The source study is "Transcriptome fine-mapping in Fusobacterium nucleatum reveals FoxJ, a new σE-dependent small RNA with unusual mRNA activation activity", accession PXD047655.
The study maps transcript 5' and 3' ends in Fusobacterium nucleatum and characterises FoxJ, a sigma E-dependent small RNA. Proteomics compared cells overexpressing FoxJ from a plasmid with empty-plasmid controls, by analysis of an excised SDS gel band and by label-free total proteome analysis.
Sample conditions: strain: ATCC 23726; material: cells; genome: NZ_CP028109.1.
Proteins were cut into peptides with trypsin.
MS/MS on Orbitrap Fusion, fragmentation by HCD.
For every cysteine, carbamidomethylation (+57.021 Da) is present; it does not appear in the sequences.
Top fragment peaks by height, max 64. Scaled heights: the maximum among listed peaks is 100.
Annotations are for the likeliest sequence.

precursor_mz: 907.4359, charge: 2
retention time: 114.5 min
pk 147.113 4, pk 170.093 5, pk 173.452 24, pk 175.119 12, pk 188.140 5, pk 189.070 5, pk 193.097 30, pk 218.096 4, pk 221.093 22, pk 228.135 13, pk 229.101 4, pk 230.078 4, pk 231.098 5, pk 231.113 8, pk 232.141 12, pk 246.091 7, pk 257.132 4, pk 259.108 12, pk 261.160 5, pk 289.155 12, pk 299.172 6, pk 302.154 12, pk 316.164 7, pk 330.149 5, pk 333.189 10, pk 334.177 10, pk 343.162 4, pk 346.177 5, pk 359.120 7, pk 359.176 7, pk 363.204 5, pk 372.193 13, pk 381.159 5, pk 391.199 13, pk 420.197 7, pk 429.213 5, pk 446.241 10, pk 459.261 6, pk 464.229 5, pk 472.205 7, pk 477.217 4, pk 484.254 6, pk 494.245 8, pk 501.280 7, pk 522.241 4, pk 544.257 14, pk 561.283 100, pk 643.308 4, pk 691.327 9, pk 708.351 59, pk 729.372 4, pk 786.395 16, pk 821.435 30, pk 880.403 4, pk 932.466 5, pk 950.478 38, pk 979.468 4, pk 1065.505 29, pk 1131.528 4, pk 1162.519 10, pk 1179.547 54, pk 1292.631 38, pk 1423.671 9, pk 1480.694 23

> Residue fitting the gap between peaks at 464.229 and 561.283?
The gap equals 97.054 and corresponds to proline (P), which has a residue mass of 97.053.

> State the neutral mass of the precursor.
1812.857 Da, found by subtracting 1.00728 from the m/z and multiplying the difference by 2.

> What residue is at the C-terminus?
Arginine, i.e. R.

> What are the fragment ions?
- 175.119: y1 +R
- 232.141: y2 +G
- 333.189: y3 +T
- 464.229: y4 +M
- 561.283: y5 +P
- 708.351: y6 +F
- 821.435: y7 +I
- 950.478: y8 +E
- 1065.505: y9 +D
- 1179.547: y10 +N
- 1292.631: y11 +L
- 1423.671: y12 +M
- 1480.694: y13 +G
- 221.093: b2 +GY
- 334.177: b3 +L
- 391.199: b4 +G
- 522.241: b5 +M
- 544.257: y5-NH3
- 691.327: y6-NH3
- 932.466: y8-H2O
- 1162.519: y10-NH3
- 316.164: b3-H2O
- 193.097: a2
- 363.204: a4
- 494.245: a5
- 189.070: internal-GM
- 228.135: internal-LN
- 229.101: internal-PM
- 230.078: internal-ND
- 261.160: internal-IF
- 302.154: internal-LGM
- 330.149: internal-PMT
- 343.162: internal-LND
- 359.120: internal-NDE
- 359.176: internal-MLN
- 472.205: internal-LNDE
- 477.217: internal-FPMT

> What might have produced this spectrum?
GYLGMLNDEIFPMTGR
Reliability: very high
Other candidates: none close

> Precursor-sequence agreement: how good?
The deviation from the calculated m/z of 907.4342 is +1.9 ppm.